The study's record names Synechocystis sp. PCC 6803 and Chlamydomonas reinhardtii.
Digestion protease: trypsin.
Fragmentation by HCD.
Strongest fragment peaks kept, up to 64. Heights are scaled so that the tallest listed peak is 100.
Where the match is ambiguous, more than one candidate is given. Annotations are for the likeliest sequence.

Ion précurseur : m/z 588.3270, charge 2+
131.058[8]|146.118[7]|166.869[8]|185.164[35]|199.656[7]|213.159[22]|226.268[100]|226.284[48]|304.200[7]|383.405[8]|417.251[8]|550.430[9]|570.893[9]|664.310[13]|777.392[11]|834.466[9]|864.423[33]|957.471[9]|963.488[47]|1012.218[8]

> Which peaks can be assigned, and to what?
y3 at 417.251 | y5 at 664.310 | y6 at 777.392 | y7 at 864.423 | y8 at 963.488 | b2 at 213.159 | a2 at 185.164

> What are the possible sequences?
LVVSLC[+57.0215]SELR 0.99